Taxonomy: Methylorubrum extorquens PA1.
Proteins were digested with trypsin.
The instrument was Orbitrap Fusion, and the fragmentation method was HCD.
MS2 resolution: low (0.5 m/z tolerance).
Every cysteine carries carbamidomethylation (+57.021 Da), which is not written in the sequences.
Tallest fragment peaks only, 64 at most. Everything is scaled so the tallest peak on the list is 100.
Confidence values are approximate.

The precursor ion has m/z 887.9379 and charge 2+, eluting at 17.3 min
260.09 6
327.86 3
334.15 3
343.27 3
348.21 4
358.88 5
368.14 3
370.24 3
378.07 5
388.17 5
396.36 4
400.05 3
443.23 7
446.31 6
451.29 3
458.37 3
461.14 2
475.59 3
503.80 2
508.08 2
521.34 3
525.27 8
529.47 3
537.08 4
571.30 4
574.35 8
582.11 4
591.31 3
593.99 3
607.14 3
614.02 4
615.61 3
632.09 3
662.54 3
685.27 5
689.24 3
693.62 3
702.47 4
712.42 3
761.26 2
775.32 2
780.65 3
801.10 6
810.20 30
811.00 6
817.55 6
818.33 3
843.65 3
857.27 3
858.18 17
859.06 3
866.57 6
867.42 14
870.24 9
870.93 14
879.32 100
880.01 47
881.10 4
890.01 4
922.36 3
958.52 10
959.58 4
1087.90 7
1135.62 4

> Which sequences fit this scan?
RTEVEVEDERGNVSR
How sure: 95%

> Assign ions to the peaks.
y7 at 817.55; y14²⁺ at 810.20; b7 at 843.65; b8 +D at 958.52; y3-H2O at 343.27; b3-NH3 at 370.24; p-H2O²⁺ at 879.32; b8 M+1 at 959.58

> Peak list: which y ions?
y7 and y14.

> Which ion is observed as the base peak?
Peak m/z 879.32 -> p-H2O²⁺: the whole peptide after loss of water.

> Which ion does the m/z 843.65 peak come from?
At m/z 843.65: b7, corresponding to the first 7 residues (RTEVEVE), charge 1+.